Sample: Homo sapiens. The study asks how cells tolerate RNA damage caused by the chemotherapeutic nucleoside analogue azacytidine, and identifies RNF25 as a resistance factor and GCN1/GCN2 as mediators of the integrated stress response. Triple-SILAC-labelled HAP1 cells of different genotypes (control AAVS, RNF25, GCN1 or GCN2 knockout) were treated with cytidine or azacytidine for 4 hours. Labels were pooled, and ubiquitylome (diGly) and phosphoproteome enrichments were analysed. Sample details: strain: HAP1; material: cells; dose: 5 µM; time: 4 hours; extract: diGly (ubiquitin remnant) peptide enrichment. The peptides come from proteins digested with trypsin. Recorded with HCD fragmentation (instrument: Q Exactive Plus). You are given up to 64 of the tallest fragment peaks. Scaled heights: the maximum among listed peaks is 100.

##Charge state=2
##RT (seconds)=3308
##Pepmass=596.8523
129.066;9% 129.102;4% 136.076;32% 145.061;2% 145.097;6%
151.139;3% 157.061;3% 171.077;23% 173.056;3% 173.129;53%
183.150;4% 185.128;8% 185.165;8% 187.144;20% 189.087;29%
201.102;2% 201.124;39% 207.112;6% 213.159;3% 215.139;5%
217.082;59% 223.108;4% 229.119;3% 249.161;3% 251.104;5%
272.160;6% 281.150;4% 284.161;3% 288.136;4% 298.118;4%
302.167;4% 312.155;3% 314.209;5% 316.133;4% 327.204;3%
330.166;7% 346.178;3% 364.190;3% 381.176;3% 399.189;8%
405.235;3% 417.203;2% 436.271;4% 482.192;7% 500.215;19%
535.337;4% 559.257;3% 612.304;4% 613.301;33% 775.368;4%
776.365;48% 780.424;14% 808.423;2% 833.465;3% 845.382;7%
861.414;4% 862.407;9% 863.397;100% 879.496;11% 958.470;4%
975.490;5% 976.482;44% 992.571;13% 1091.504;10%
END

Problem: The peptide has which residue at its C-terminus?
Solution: It is lysine (K).

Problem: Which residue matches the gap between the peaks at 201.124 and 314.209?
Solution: The spacing of 113.085 matches leucine or isoleucine (L/I), whose residue mass is 113.084.

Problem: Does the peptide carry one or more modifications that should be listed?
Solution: Yes, modified as follows: a SILAC label on K11.

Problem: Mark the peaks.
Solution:
151.14 y1
436.27 y4
535.34 y5
780.42 y7
879.50 y8
992.57 y9
201.12 b2
314.21 b3
173.13 a2

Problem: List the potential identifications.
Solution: TVIVNMVDVAK(+4)
Confidence in the match: secure

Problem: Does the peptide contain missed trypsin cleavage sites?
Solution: No, none.

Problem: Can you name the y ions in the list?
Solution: y1, y4, y5, y7, y8 and y9.

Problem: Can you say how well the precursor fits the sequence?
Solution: Since the calculated m/z is 596.8490, the error works out to +5.5 ppm.

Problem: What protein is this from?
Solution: Eukaryotic translation initiation factor 5 (EIF5, P55010), residues 34 to 44.